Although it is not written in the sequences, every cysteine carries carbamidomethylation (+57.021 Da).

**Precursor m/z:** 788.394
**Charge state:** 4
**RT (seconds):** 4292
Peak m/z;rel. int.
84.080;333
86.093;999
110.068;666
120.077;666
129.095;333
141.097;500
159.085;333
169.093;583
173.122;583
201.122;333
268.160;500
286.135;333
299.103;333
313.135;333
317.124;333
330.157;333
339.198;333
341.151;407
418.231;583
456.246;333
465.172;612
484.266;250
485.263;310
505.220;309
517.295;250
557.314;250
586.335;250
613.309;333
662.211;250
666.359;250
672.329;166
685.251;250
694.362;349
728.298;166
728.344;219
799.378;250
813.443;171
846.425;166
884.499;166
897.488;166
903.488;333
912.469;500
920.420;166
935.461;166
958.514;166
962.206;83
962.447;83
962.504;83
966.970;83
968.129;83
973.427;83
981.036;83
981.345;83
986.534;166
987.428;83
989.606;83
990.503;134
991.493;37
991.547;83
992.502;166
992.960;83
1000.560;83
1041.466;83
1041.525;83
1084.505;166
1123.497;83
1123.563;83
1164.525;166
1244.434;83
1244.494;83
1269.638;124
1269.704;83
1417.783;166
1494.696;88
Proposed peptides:
1) LDGASLHFAPMEFPAVADFACTTALVEAAK: 0.90
Modified residues: only the fixed ones
Elemental formula: C142H216N34O43S2
Intensity explained: 30%
Cleavages seen: 9 of 29
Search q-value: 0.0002
Measured neutral mass: 3149.547 Da
Labelled peaks: 84.080: imm K-NH3 | 86.093: a1 | 201.122: a2 | 286.135: b3 | 418.231: y4 | 485.263: internal SLHF | 505.220: internal PMEF | 517.295: y5 | 557.314: b6 | 666.359: a7 | 694.362: b7 | 903.488: y9 | 912.469: b9 | 935.461: b18^2+ | 991.493: b10-H2O | 1269.638: b12

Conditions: Cleaved with trypsin.